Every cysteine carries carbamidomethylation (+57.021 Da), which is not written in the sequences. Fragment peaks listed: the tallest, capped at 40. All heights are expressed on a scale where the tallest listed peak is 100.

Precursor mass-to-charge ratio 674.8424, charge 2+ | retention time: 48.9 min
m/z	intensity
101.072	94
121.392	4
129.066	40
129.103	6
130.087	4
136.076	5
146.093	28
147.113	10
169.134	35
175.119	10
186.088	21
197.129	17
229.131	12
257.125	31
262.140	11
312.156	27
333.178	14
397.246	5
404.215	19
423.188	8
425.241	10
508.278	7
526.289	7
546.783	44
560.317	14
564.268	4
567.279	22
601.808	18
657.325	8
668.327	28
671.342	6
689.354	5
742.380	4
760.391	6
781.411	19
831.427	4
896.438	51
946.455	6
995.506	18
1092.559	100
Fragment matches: y1 147.113, y2 262.140, y3 333.178, y4 404.215, y5 567.279, y6 668.327, y7 781.411, y8 896.438, y9 995.506, y10 1092.559, y10²⁺ 546.783, b2 129.066, b3 257.125, y1-H2O 129.103, y1-NH3 130.087, y11-H2O²⁺ 601.808, a2 101.072, a3 229.131, internal PV-CO 169.134, internal GQ 186.088, internal PV 197.129, internal PVD 312.156, internal PVDL 425.241, internal PVDLT 526.289, internal PVDLTY 689.354, immonium Y 136.076
First choice: AGQPVDLTYAADK
Match confidence: 99%
Chemical formula: C59H93N15O21
Mass error: +2.4 ppm
Cleavages seen: 11 of 12
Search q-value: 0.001
From protein: Probable periplasmic serine endoprotease DegP-like (htrA, D8DWJ3)
Location: 38-50
Species: Segatella baroniae
Peptide ends: one end was not made by the enzyme
Order not shown by the fragments: A1-G2

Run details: In terms of species, the sample is from Segatella baroniae B14. Sample details: strain: B14; material: cells; medium: M2-B. Protein digestion was performed with trypsin. MS instrument: Q Exactive HF | fragmentation: HCD.